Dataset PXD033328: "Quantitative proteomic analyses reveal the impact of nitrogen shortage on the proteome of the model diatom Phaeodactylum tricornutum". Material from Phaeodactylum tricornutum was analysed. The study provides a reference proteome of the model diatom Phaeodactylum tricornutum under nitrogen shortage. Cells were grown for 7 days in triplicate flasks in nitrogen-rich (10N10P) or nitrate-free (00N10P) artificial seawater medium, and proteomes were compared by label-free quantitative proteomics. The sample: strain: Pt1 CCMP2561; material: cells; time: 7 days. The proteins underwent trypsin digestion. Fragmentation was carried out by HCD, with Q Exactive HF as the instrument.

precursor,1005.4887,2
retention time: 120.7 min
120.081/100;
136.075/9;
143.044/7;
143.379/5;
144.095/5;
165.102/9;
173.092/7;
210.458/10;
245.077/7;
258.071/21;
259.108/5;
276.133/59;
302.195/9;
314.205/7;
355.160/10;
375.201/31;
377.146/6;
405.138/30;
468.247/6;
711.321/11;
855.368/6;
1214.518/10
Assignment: FQVLTPEQIQDYLDEAT (low)
Marked peaks: 120.081: imm F | 136.075: imm Y | 173.092: y2-H2O | 245.077: DE internal | 259.108: b2-NH3 | 276.133: b2 | 314.205: VLT internal | 355.160: PEQ internal | 375.201: b3 | 468.247: PEQI internal | 711.321: y6